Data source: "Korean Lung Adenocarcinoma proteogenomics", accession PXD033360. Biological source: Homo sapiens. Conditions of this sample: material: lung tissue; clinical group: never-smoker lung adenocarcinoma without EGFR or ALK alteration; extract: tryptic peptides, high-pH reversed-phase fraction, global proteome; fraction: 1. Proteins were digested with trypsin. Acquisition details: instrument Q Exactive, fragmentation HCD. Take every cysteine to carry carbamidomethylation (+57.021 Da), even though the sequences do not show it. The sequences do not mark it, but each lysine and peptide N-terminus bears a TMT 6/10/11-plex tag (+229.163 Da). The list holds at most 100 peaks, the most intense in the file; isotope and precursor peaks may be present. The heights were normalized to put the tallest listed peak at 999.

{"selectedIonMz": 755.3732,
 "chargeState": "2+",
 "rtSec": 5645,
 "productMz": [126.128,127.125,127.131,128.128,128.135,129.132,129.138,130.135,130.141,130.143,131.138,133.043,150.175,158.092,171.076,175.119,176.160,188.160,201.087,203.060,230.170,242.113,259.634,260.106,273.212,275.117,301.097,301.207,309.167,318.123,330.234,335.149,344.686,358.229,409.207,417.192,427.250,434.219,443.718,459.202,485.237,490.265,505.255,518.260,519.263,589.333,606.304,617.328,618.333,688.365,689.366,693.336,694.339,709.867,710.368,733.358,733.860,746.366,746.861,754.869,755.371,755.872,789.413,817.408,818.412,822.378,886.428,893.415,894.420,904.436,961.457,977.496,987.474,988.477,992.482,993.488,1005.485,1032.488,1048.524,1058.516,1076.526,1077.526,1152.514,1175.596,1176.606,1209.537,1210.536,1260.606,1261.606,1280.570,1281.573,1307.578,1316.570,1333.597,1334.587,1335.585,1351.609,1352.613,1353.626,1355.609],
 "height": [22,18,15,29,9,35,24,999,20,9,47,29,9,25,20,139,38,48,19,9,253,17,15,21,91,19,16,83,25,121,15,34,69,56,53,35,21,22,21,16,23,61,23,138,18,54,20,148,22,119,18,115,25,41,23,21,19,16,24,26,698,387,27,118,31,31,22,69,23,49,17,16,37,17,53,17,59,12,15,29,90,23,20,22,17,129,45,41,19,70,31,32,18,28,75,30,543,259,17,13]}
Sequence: AGCVAESTAVCR (confidence 99%)
PTMs: only the fixed ones
Elemental formula: C57[13C]4H105N18[15N]O21S2
Precursor error: +2.7 ppm
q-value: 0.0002
From protein: IgGFc-binding protein (FCGBP, Q9Y6R7)
Residues: 462-473
Species: Homo sapiens
Peaks accounted for:
- reporter ion, 126.128
- reporter ion, 127.125
- reporter ion, 127.131
- reporter ion, 128.128
- reporter ion, 128.135
- reporter ion, 129.132
- reporter ion, 129.138
- reporter ion, 130.135
- reporter ion, 130.141
- reporter ion, 130.143
- reporter ion, 131.138
- immonium C(cam), 133.043
- y1-NH3, 158.092
- y1, 175.119
- internal AE, 201.087
- intact tag, 230.170
- internal CV, 260.106
- a1, 273.212
- b1, 301.207
- y2-NH3, 318.123
- a2, 330.234
- y2, 335.149
- b2, 358.229
- y3-NH3, 417.192
- y3, 434.219
- a3, 490.265
- y4, 505.255
- b3, 518.260
- b3 M+1, 519.263
- a4, 589.333
- y5, 606.304
- b4, 617.328
- b4 M+1, 618.333
- b5, 688.365
- b5 M+1, 689.366
- y6, 693.336
- y6 M+1, 694.339
- p-H2O++, 746.366
- p-NH3++, 746.861
- p++, 755.371
- p++ M+1, 755.872
- a6, 789.413
- b6, 817.408
- b6 M+1, 818.412
- y7, 822.378
- b7-H2O, 886.428
- y8, 893.415
- y8 M+1, 894.420
- b7, 904.436
- a8, 977.496
- b8-H2O, 987.474
- b8-H2O M+1, 988.477
- y9, 992.482
- y9 M+1, 993.488
- b8, 1005.485
- a9, 1048.524
- b9-H2O, 1058.516
- b9, 1076.526
- b9 M+1, 1077.526
- y10, 1152.514
- b10, 1175.596
- b10 M+1, 1176.606
- y11, 1209.537
- y11 M+1, 1210.536